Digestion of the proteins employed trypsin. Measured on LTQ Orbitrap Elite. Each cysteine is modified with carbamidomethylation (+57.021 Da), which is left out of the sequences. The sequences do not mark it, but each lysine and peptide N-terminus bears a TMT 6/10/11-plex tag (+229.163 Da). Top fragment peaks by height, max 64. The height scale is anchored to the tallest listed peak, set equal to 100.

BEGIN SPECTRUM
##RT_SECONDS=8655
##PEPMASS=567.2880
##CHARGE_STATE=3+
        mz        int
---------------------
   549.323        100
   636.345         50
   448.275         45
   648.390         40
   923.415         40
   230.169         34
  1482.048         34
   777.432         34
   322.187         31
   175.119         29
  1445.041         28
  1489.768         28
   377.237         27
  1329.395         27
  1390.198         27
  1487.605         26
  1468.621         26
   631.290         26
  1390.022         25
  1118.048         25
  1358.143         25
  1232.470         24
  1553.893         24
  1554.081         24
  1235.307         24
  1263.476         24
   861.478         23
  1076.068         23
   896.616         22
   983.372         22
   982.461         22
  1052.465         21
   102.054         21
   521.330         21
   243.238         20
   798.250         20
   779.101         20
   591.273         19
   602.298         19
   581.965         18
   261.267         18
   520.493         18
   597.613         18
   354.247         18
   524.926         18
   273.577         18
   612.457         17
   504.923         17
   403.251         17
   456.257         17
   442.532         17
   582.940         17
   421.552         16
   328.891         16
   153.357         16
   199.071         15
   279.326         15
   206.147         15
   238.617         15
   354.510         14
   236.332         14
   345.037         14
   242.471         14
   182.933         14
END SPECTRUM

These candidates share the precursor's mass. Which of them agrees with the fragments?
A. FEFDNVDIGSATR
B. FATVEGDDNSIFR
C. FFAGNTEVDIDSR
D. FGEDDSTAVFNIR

FATVEGDDNSIFR, labeled B.

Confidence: 99%
Ion assignments: b3 (549.323), y5 (636.345), b2 (448.275), b4 (648.390), y8 (923.415), intact tag (230.169), b5 (777.432), y2 (322.187), y1 (175.119), b1 (377.237), y9 (1052.465), imm E (102.054), a3 (521.330)